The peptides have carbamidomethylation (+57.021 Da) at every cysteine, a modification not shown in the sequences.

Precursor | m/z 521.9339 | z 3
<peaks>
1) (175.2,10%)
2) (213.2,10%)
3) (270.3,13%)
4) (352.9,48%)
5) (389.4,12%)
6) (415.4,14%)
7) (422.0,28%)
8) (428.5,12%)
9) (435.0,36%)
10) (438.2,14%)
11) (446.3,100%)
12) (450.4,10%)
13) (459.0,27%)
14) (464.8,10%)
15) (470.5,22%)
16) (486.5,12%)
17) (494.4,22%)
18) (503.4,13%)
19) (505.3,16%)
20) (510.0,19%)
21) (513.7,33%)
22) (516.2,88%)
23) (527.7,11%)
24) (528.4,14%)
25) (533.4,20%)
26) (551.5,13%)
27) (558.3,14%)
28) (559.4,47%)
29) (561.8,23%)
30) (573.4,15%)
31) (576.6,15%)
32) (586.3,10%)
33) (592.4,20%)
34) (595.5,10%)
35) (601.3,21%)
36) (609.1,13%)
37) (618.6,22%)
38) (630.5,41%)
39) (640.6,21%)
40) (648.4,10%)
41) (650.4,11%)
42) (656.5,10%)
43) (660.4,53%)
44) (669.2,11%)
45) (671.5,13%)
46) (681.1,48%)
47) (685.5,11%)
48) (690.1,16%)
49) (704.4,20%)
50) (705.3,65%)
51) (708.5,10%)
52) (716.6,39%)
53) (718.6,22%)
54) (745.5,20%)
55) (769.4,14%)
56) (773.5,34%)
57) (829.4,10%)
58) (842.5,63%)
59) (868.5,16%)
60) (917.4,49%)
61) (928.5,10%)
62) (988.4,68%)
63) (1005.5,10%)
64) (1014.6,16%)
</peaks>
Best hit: QGVGAHGDPDAIGTLR
Posterior probability: 99%
Runners-up: none found
Mods: none
Mass error: -0.2 ppm
Bonds covered: 12 of 15
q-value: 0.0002
Observed mass: 1562.780 Da
Labelled peaks: 175.2 [y1]; 389.4 [y3]; 446.3 [y4]; 559.4 [y5]; 630.5 [y6]; 745.5 [y7]; 842.5 [y8]; 422.0 [y8++]; 1014.6 [y10]; 576.6 [y11++]; 640.6 [y13++]; 690.1 [y14++]; 718.6 [y15++]; 1005.5 [b11]; 503.4 [b11++]; 270.3 [y2-H2O]; 704.4 [b8-H2O]; 352.9 [b8-H2O++]; 494.4 [b11-H2O++]; 516.2 [parent-H2O+++]

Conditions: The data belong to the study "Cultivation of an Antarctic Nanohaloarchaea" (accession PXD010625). Recorded for this sample: run type: fraction series; organism: Candidatus Nanohaloarchaeum antarcticus with Halorubrum lacusprofundi (enrichment co-culture); material: cells (whole cell protein extract); extract: SDS-PAGE gel slice, in-gel trypsin digest; fraction: gel slice 52-95 kDa. Proteins were subjected to digestion with trypsin. Analysis was carried out on Orbitrap Fusion Lumos. The fragment scans are low resolution (about ±0.5 m/z).